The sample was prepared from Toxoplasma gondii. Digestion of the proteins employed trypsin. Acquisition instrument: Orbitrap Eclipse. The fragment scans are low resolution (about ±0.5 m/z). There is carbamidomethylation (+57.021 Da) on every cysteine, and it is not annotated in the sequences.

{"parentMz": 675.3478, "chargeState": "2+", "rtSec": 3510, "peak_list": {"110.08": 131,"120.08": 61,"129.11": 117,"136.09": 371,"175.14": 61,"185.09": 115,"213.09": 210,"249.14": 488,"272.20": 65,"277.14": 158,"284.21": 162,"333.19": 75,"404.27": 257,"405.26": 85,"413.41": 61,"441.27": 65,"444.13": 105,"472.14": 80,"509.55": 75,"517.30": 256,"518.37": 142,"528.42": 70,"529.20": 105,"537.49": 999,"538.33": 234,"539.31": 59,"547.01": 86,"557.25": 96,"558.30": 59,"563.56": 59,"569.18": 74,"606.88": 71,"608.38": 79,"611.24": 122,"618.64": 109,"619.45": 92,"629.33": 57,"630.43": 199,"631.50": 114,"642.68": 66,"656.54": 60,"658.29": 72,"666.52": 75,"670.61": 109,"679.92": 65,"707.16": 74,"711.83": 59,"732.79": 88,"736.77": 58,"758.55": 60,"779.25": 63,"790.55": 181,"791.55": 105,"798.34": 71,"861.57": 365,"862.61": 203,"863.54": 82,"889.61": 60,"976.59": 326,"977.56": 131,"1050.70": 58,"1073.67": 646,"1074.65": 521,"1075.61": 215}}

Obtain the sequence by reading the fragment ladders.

The precursor ion at m/z 675.3478 carries charge 2+, so its neutral mass is 1348.681 Da.

y series, read from the C-terminus, starting from water plus a proton (19.018):
y1 175.14: +156.12 = R
y3 333.19: +158.05 = perhaps A + S, or G + T (order unknown)
y4 404.27: +71.08 = A
y5 517.30: +113.03 = L/I
y6 630.43: +113.13 = L/I
y7 790.55: +160.12 = C(+57.02)
y8 861.57: +71.02 = A
y9 976.59: +115.02 = D
y10 1073.67: +97.08 = P
MH+ minus the last y ion: 276.02 = perhaps E + F, or E + M(+15.99), or L/I + Y (order unknown)

Together the steps give (276.02 Da)PDACLLA(158.05 Da)R, with each open stretch written as its mass. Any L could be I.

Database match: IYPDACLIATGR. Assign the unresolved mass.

- IY: calculated 276.147, observed 276.02
- TG: calculated 158.069, observed 158.05
Whole peptide: calculated 1348.681 Da, measured 1348.681.

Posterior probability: 99%
Matched peaks: 537.49 [y(10)(2+)], 1073.67 [y(10)], 1074.65 [y(10) 13C], 249.14 [a(2)], 136.09 [Imm-Y], 861.57 [y(8)], 976.59 [y(9)], 404.27 [y(4)], 517.30 [y(5)], 862.61 [y(8) 13C], 630.43 [y(6)], 790.55 [y(7)], 277.14 [b(2)], 977.56 [y(9) 13C], 791.55 [y(7) 13C], 405.26 [y(4) 13C], 333.19 [y(3)], 666.52 [p-18(2+)], 175.14 [y(1)]